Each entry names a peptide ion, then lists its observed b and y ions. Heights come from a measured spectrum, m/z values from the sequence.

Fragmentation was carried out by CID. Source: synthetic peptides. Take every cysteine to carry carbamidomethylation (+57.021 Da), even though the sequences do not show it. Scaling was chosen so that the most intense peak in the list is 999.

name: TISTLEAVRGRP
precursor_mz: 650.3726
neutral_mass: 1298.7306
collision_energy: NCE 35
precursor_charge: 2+
mz: [215.139, 272.172, 302.171, 328.204, 329.193, 392.725, 403.219, 449.267, 485.294, 486.280, 499.791, 514.790, 516.303, 543.307, 584.363, 592.841, 599.849, 784.442, 815.451, 897.526, 971.552, 1028.573, 1085.606, 1184.675]
abundance: [50, 10, 20, 150, 100, 20, 20, 40, 10, 70, 80, 30, 30, 140, 120, 999, 40, 40, 10, 20, 130, 60, 30, 60]
ann: ["b2", "y2", "b3", "y6^2", "y3", "y7^2", "b4", "y8^2", "y4", "b9^2", "y9^2", "b10^2", "b5", "y10^2", "y5", "b11^2", "y11^2", "y7", "b8", "y8", "b9", "b10", "y10", "b11"]

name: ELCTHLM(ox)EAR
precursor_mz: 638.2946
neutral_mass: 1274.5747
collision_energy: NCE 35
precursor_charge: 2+
mz: [246.156, 375.199, 403.165, 515.720, 517.231, 522.234, 551.239, 573.773, 754.355, 772.377, 873.425, 1030.433, 1033.455, 1101.470]
abundance: [714, 143, 143, 285, 999, 428, 143, 428, 285, 714, 571, 714, 285, 143]
ann: ["y2", "y3", "b3", "b8^2", "y8^2", "y4", "b9^2", "y9^2", "b6", "y6", "y7", "b8", "y8", "b9"]

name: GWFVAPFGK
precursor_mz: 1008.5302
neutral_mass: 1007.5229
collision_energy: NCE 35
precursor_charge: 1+
mz: [351.203, 391.176, 448.255, 490.245, 519.293, 561.282, 618.361, 658.335, 765.429, 805.403, 862.425, 951.509]
abundance: [30, 50, 999, 40, 300, 90, 170, 40, 170, 120, 150, 20]
ann: ["y3", "b3", "y4", "b4", "y5", "b5", "y6", "b6", "y7", "b7", "b8", "y8"]

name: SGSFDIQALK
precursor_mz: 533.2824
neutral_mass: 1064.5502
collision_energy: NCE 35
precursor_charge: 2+
mz: [232.093, 260.197, 286.692, 331.234, 379.161, 417.740, 459.293, 461.256, 489.766, 494.188, 572.377, 607.272, 687.404, 735.331, 806.368, 834.472, 919.452, 921.504, 978.525]
abundance: [262, 197, 16, 508, 131, 98, 557, 917, 213, 344, 573, 213, 999, 180, 131, 590, 524, 328, 33]
ann: ["b3", "y2", "y5^2", "y3", "b4", "y7^2", "y4", "y8^2", "y9^2", "b5", "y5", "b6", "y6", "b7", "b8", "y7", "b9", "y8", "y9"]